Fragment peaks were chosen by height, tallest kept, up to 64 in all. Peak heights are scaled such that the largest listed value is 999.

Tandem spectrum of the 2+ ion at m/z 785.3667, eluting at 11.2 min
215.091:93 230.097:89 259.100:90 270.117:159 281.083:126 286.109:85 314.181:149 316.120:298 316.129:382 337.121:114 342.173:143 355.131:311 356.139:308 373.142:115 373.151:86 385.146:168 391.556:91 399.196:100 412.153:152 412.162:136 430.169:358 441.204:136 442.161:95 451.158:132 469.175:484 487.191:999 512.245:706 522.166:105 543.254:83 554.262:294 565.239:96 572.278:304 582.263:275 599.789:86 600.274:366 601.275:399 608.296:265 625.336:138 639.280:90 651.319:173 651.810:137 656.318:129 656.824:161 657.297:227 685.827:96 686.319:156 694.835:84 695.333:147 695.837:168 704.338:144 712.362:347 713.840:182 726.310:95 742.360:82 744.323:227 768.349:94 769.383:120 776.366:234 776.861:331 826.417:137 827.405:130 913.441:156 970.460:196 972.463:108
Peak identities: 512.25 = y4, 582.26 = b6-H2O, 600.27 = b6, 608.30 = y5-NH3, 625.34 = y5, 639.28 = b7-H2O, 657.30 = b7, 685.83 = y13²⁺, 695.33 = y6-NH3, 712.36 = y6, 726.31 = b8-H2O, 744.32 = b8, 776.37 = p-H2O²⁺, 776.86 = p-NH3²⁺, 826.42 = y7, 913.44 = y8, 970.46 = y9
Peptide call: AQDADVGSNSISSYR
Probability correct: 90%
Other possibilities: none
Modifications: none; Share of listed intensity explained: 32%; Bond coverage: 7 of 14; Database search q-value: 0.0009; Precursor neutral mass: 1568.719 Da; Residues whose order the peaks leave open: A1-Q2, D3-V6, S12-R15

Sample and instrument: Digestion enzyme: trypsin. Acquired on timsTOF SCP.